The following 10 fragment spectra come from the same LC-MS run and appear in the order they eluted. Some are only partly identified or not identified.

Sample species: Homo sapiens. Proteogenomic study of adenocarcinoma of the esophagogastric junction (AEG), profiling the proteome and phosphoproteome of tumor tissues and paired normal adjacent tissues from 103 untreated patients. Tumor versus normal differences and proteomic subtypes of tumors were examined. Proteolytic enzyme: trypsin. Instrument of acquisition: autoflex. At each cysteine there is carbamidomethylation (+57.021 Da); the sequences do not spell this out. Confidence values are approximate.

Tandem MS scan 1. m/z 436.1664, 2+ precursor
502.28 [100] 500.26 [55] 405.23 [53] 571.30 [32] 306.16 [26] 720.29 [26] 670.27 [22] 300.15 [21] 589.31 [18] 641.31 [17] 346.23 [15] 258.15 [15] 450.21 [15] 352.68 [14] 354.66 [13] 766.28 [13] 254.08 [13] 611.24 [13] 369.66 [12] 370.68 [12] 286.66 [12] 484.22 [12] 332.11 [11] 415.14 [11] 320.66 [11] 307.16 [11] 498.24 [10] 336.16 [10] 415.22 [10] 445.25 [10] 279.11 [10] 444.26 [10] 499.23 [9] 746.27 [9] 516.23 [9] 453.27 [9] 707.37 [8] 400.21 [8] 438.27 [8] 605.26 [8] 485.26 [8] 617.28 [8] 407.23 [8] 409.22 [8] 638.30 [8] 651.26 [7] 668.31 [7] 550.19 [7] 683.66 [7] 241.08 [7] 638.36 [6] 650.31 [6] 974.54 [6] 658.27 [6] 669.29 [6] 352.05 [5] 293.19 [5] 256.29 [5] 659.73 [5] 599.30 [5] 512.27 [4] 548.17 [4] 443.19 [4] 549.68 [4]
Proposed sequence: DS[Phospho]SPVMR, probability 0.55 or DSS[Phospho]PVMR, probability 0.40
Matched peaks under the best match: 306.16 -> y2+, 352.05 -> b3-H2O+, 405.23 -> y3+, 485.26 -> y4-NH3+, 502.28 -> y4+, 548.17 -> b5-H2O+, 571.30 -> y5-H2O+, 589.31 -> y5+

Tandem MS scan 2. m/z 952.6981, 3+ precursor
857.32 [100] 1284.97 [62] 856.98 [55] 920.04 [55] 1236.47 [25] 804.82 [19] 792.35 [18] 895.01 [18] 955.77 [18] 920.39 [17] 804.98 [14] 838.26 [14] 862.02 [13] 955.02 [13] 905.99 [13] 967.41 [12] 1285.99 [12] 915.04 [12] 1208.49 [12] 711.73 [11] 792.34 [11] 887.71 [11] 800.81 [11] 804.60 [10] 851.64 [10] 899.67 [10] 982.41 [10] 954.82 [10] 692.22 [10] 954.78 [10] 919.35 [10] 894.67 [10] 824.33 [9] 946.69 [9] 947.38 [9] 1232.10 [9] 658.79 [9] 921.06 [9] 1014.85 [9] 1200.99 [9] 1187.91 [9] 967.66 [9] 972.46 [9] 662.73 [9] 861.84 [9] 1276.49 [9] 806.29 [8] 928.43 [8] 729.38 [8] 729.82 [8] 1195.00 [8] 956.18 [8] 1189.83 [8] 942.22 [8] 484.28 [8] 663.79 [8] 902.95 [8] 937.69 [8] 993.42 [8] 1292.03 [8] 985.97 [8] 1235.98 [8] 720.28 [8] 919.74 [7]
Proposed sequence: SSLPVTEDEKEEES[Phospho]S[Phospho]EEEDEDKR, probability 0.55 or something unlisted, probability 0.45
Matched peaks: 484.28 -> b5+, 663.79 -> b12-H2O++, 692.22 -> y10++, 856.98 -> y20+++, 857.32 -> y20+++ 13C, 894.67 -> y21+++, 895.01 -> y21+++ 13C, 920.04 -> parent-H3PO4+++, 920.39 -> y7+, 946.69 -> parent-H2O+++, 1235.98 -> y20-H3PO4++, 1284.97 -> y20++

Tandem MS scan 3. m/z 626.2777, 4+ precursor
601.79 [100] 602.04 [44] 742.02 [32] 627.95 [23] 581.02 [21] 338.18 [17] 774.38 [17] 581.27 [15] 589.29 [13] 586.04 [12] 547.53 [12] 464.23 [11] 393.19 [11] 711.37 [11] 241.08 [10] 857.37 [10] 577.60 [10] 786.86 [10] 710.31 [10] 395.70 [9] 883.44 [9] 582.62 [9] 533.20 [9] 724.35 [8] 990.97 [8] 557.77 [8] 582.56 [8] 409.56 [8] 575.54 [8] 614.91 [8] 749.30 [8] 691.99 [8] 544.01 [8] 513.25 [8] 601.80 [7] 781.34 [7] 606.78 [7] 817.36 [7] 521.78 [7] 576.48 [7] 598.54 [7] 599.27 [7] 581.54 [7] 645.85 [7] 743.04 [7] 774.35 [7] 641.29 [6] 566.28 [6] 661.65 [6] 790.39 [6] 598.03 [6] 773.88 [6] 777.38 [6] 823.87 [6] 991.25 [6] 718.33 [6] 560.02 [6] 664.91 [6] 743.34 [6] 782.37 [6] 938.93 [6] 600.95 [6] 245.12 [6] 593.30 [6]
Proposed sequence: T[Phospho]PPFSESEEQLHLHDAGM[Oxidation]KPR, probability 0.60 or TPPFS[Phospho]ESEEQLHLHDAGM[Oxidation]KPR, probability 0.20 or TPPFSES[Phospho]EEQLHLHDAGM[Oxidation]KPR, probability 0.10
Matched peaks under the best match: 338.18 -> y6++, 393.19 -> y10+++, 395.70 -> y7++, 464.23 -> y8++, 581.02 -> y20++++, 581.27 -> y20++++ 13C, 589.29 -> y10++, 601.79 -> parent-H3PO4++++, 602.04 -> parent-H3PO4++++ 13C, 641.29 -> b6-H3PO4+, 645.85 -> y11++, 742.02 -> y19+++, 774.38 -> y13++, 790.39 -> y7+, 857.37 -> b8-H3PO4+

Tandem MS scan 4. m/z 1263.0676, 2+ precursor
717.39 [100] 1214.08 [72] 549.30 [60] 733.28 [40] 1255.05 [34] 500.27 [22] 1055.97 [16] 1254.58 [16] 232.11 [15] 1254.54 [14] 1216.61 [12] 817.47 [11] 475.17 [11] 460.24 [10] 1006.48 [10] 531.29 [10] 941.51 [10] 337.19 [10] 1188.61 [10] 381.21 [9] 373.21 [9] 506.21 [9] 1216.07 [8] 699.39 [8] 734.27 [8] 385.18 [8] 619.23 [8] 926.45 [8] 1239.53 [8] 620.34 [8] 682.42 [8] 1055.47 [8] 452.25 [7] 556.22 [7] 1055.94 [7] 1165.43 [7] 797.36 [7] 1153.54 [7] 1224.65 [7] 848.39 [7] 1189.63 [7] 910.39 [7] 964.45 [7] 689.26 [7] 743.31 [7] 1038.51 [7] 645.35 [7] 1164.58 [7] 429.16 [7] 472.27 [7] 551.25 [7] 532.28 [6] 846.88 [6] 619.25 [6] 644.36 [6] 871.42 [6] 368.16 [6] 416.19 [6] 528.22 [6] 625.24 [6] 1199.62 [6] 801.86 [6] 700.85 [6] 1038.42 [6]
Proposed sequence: CVACQNPDKPS[Phospho]PSTSVPAPASFK, probability 0.80 or something unlisted, probability 0.20
Matched peaks: 232.11 -> a2+, 337.19 -> int. PAPA, 381.21 -> y3+, 452.25 -> y4+, 531.29 -> y5-H2O+, 532.28 -> y5-NH3+, 549.30 -> y5+, 619.23 -> b5+, 620.34 -> y6+, 699.39 -> y7-H2O+, 717.39 -> y7+, 733.28 -> b6+, 848.39 -> y16++, 1188.61 -> y12+, 1214.08 -> parent-H3PO4++, 1239.53 -> b11-H3PO4+, 1254.54 -> parent-NH3++, 1255.05 -> parent-NH3++ 13C

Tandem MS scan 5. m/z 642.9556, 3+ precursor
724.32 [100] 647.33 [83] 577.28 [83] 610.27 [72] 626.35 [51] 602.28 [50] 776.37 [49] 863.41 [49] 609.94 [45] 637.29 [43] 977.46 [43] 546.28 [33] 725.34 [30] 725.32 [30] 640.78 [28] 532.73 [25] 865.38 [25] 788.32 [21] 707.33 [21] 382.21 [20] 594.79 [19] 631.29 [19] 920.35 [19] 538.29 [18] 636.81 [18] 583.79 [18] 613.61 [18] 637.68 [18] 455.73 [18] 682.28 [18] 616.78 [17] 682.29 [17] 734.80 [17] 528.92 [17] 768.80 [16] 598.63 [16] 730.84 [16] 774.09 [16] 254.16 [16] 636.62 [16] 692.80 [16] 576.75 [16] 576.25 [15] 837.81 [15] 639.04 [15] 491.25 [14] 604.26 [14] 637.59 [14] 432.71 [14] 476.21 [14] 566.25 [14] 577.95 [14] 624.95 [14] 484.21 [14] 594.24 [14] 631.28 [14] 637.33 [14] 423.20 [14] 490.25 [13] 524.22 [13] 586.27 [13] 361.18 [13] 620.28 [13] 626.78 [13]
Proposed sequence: S[Phospho]LKSLDPENSETELER, probability 0.50 or SLKS[Phospho]LDPENSETELER, probability 0.40
Matched peaks under the best match: 423.20 -> y7-H2O++, 524.22 -> b9-NH3++, 532.73 -> b9++, 546.28 -> y4+, 576.25 -> b10++, 576.75 -> b10++ 13C, 602.28 -> y10++, 626.35 -> b6-H3PO4+, 637.29 -> parent-NH3+++, 640.78 -> b11++, 647.33 -> y5+, 682.29 -> b12-H2O++, 707.33 -> y12-H2O++, 724.32 -> b6+, 776.37 -> y6+, 863.41 -> y7+, 977.46 -> y8+

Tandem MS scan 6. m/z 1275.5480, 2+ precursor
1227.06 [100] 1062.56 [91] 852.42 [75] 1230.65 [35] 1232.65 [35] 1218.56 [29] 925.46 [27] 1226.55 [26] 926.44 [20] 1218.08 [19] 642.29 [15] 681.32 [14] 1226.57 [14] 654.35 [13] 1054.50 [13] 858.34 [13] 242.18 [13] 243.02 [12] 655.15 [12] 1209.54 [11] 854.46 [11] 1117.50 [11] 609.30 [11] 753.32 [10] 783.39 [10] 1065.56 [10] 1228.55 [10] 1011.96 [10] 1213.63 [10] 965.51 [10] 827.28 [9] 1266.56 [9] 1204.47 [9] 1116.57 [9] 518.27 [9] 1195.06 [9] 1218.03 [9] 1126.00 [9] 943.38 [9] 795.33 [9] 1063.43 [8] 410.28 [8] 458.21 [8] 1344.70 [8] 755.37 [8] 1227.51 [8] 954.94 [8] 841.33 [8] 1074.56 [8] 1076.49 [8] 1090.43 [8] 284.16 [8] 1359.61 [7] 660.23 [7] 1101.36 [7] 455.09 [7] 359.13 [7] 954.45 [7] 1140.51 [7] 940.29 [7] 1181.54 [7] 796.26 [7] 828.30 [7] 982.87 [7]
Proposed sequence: STLQDS[Phospho]DEYSNPAPLPLDQHSR, probability 0.65 or S[Phospho]TLQDSDEYSNPAPLPLDQHSR, probability 0.15 or STLQDSDEYS[Phospho]NPAPLPLDQHSR, probability 0.10
Matched peaks under the best match: 284.16 -> b3-H2O+, 642.29 -> y5+, 755.37 -> y6+, 827.28 -> b7+, 852.42 -> y7+, 858.34 -> b8-H3PO4+, 954.45 -> y17-H3PO4++, 965.51 -> y8+, 1011.96 -> y18-H3PO4++, 1062.56 -> y9+, 1101.36 -> b9-H2O+, 1116.57 -> y10-NH3+, 1181.54 -> y20++, 1213.63 -> y11-NH3+, 1226.57 -> parent-H3PO4++, 1230.65 -> y11+, 1266.56 -> parent-H2O++, 1344.70 -> y12+

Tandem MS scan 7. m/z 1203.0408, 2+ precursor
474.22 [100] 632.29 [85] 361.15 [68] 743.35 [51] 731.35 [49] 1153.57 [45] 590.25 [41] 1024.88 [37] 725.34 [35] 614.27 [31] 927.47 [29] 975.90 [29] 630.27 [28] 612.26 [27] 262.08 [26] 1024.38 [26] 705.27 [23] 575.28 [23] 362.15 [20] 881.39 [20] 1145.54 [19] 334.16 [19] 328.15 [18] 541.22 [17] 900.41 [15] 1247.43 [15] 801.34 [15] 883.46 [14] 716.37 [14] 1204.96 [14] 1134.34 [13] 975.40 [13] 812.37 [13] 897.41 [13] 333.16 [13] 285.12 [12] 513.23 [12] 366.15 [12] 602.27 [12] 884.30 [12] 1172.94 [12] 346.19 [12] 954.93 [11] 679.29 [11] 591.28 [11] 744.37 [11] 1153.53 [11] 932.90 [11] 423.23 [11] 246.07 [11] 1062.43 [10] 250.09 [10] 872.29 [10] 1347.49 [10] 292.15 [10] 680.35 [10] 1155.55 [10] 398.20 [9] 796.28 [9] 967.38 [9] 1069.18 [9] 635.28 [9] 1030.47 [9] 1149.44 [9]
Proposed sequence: EGLSGDALSS[Phospho]PSAPEPVVGTPDDK, probability 0.70 or EGLSGDALS[Phospho]SPSAPEPVVGTPDDK, probability 0.15 or EGLSGDALSSPS[Phospho]APEPVVGTPDDK, probability 0.05
Matched peaks under the best match: 474.22 -> y4+, 541.22 -> b6-H2O+, 602.27 -> a7+, 612.26 -> b7-H2O+, 630.27 -> b7+, 632.29 -> y6+, 725.34 -> b8-H2O+, 731.35 -> y7+, 743.35 -> b8+, 812.37 -> b9-H2O+, 927.47 -> y9+, 1153.57 -> y11+

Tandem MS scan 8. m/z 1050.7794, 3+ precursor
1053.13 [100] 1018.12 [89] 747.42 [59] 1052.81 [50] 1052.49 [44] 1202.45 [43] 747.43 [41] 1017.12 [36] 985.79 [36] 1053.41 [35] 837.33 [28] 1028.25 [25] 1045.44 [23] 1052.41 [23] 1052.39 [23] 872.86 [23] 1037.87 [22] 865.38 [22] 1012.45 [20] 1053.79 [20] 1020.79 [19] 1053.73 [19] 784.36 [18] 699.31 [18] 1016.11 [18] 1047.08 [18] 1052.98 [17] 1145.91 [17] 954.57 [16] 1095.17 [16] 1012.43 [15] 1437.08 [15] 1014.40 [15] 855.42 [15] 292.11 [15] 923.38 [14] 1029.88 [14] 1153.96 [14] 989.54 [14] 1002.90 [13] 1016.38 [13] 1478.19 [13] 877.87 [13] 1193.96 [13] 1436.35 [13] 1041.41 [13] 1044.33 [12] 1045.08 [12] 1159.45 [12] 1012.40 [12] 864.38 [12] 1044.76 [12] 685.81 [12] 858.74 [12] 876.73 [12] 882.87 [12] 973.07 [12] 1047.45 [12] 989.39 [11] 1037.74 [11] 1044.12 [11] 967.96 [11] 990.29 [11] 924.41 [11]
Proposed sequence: VNRPGWNEDDDVS[Phospho]VS[Phospho]DESELPTSTTLK, probability 0.30 or VNRPGWNEDDDVSVS[Phospho]DES[Phospho]ELPTSTTLK, probability 0.20 or VNRPGWNEDDDVS[Phospho]VSDES[Phospho]ELPTSTTLK, probability 0.10 or something unlisted, probability 0.40
Matched peaks under the best match: 699.31 -> b12++, 747.43 -> y7+, 989.54 -> y9+, 1018.12 -> parent-H3PO4+++, 1037.87 -> b17++, 1044.76 -> parent-H2O+++, 1145.91 -> b19++, 1193.96 -> b20-NH3++, 1202.45 -> b20++, 1437.08 -> b25-H2O++

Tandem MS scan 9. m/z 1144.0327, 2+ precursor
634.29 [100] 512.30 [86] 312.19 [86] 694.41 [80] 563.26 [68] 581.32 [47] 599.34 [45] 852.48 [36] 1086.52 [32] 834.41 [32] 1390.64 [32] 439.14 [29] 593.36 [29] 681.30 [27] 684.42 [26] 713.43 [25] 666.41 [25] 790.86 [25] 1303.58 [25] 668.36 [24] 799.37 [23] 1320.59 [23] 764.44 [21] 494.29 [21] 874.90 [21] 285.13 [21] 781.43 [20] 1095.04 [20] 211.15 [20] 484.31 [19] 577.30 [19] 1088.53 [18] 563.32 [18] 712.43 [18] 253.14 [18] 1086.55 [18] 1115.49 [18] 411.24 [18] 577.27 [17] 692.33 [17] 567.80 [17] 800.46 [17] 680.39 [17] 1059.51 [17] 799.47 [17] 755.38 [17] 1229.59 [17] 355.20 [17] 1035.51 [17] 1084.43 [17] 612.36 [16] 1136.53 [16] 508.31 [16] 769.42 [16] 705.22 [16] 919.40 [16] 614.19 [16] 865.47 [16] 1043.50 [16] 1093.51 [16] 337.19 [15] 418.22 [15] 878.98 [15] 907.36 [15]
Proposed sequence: TPLLSSLSATSNNS[Phospho]TVACIDR, probability 0.40 or TPLLSSLSATS[Phospho]NNSTVACIDR, probability 0.30 or TPLLSSLS[Phospho]ATSNNSTVACIDR, probability 0.10 or TPLLSSLSAT[Phospho]SNNSTVACIDR, probability 0.10
Matched peaks under the best match: 312.19 -> b3+, 484.31 -> a5+, 494.29 -> b5-H2O+, 512.30 -> b5+, 563.26 -> y4+, 581.32 -> b6-H2O+, 599.34 -> b6+, 634.29 -> y5+, 694.41 -> b7-H2O+, 712.43 -> b7+, 781.43 -> b8-H2O+, 834.41 -> y7+, 852.48 -> b9-H2O+, 1093.51 -> y20++, 1095.04 -> parent-H3PO4++, 1390.64 -> y13-H3PO4+

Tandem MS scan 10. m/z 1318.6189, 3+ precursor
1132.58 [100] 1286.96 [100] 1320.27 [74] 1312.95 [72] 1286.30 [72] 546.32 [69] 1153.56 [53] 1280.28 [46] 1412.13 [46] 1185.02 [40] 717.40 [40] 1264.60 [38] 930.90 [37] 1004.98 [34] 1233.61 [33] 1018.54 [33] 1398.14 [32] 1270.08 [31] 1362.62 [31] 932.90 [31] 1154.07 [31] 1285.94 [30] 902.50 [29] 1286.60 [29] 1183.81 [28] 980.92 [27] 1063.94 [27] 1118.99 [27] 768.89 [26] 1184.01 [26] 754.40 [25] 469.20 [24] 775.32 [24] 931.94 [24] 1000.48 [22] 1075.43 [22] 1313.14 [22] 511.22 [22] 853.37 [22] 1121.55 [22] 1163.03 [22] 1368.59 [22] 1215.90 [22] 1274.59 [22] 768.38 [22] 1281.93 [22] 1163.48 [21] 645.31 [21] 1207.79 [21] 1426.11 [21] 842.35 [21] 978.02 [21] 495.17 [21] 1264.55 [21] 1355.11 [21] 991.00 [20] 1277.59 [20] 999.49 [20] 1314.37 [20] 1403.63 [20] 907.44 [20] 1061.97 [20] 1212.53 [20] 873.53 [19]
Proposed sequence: LPLQQHETASQTS[Phospho]FPDVYNEGTQAVTEENIASLQK, probability 0.50 or LPLQQHETASQT[Phospho]SFPDVYNEGTQAVTEENIASLQK, probability 0.25 or LPLQQHETAS[Phospho]QTSFPDVYNEGTQAVTEENIASLQK, probability 0.10 or something unlisted, probability 0.15
Matched peaks under the best match: 546.32 -> y5+, 717.40 -> b6+, 902.50 -> y8+, 907.44 -> y17-H2O++, 930.90 -> b16++, 1018.54 -> b9+, 1061.97 -> b18++, 1118.99 -> b19++, 1132.58 -> y10+, 1153.56 -> y21++, 1163.03 -> b21-H3PO4++, 1233.61 -> b11+, 1277.59 -> b23-H3PO4++, 1285.94 -> parent-H3PO4+++, 1312.95 -> parent-NH3+++, 1313.14 -> b24-H3PO4++, 1362.62 -> b25-H3PO4++